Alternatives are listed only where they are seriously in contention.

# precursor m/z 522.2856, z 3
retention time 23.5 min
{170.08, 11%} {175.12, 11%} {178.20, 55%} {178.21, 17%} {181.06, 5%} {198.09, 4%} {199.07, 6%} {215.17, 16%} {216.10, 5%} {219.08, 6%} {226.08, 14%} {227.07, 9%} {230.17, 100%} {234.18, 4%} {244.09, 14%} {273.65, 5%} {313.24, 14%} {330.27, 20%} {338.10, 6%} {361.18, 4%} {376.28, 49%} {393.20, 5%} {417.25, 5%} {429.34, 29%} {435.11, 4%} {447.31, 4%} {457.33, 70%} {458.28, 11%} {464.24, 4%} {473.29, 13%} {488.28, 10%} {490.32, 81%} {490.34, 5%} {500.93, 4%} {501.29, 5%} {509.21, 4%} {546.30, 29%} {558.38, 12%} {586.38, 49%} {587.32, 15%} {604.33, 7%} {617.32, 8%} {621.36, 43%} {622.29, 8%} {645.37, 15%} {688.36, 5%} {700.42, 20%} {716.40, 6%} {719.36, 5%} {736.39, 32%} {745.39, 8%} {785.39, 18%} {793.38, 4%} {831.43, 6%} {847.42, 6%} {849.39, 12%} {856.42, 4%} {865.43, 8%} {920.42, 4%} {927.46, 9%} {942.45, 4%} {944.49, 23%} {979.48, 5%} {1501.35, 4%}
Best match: K[+229.1629]VENEDMNK[+229.1629]
How sure: 0.65
Alternative assignments: [+229.1629]-KVENEDMNK[+229.1629], 0.35
Source protein: Septin-2 (Septin2, P42208); Organism: Mus musculus; Precursor neutral mass: 1563.835 Da
Annotation for the leading candidate:
  216.10 int. EN-CO
  226.08 int. EN-H2O
  230.17 cleaved tag
  244.09 int. EN
  330.27 a1
  376.28 y1
  429.34 a2
  457.33 b2
  464.24 b6-NH3^2
  473.29 y2-NH3
  490.32 y2
  558.38 a3
  586.38 b3
  604.33 y3-NH3
  621.36 y3
  700.42 b4
  719.36 y4-NH3
  736.39 y4
  847.42 y5-H2O
  865.43 y5
  927.46 b6-NH3
  944.49 b6
  979.48 y6

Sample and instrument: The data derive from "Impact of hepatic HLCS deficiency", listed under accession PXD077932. The origin of the sample is Mus musculus. Recorded for this sample: run type: fraction series; material: liver; genotype: Hlcs floxed; time: 24 h fasted; tmt mix: eGFP-injected control and iCre-injected Hlcs liver knockout; fraction: 21. Proteolysis was carried out with trypsin. Acquisition: HCD on Orbitrap Fusion Lumos.